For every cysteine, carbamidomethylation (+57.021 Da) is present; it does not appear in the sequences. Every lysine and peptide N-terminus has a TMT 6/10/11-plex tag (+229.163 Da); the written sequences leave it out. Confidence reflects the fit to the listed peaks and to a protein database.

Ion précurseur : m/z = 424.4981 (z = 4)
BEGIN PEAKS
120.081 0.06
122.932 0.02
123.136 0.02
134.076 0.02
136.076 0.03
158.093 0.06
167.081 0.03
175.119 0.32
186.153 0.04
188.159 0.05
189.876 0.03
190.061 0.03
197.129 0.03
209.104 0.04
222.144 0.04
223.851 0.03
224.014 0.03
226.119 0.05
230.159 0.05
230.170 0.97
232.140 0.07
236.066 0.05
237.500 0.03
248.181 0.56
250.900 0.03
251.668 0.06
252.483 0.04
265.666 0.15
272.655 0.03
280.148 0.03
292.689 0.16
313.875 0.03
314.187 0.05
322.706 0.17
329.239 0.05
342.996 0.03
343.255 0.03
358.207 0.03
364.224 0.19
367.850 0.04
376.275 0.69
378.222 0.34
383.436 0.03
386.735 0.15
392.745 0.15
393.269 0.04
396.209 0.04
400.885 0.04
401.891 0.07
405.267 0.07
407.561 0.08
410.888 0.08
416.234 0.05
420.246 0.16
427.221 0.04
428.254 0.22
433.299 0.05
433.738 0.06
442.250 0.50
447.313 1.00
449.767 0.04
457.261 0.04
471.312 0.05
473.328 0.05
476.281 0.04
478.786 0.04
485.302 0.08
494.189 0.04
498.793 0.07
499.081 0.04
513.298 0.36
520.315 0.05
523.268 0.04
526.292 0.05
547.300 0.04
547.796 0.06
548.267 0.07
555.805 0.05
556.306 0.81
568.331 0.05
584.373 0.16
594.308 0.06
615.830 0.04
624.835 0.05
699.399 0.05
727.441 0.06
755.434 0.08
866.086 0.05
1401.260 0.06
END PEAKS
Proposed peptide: RGSPQQIDHAK
Confidence: 99%
Also possible: none
Formula: C67[13C]8H125N21[15N]2O21
Theoretical neutral mass: 1693.9629 Da
Precursor error: +0.2 ppm
Explained intensity: 58%
Precursor neutral mass: 1693.963 Da
Stretches of unproven order: R1-S3, P4-Q5
Assignments: 209.104 -> internal-HA, 226.119 -> internal-PQ, 230.170 -> intact tag, 265.666 -> b3²⁺, 292.689 -> y3²⁺, 376.275 -> y1, 378.222 -> b5²⁺, 420.246 -> p-NH3⁴⁺, 433.738 -> b6-NH3²⁺, 442.250 -> b6²⁺, 447.313 -> y2, 498.793 -> b7²⁺, 513.298 -> b3-NH3, 526.292 -> y7-NH3²⁺, 547.300 -> b8-H2O²⁺, 547.796 -> b8-NH3²⁺, 556.306 -> b8²⁺, 584.373 -> y3, 615.830 -> b9-H2O²⁺, 624.835 -> b9²⁺, 699.399 -> y4, 727.441 -> a5, 755.434 -> b5

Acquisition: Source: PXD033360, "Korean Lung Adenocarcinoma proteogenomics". Organism(s): Homo sapiens. Recorded for this sample: material: lung tissue; clinical group: never-smoker lung adenocarcinoma without EGFR or ALK alteration; extract: tryptic peptides, high-pH reversed-phase fraction, global proteome; fraction: 11. Protease used: trypsin. Fragmentation was carried out by HCD, with Q Exactive as the instrument.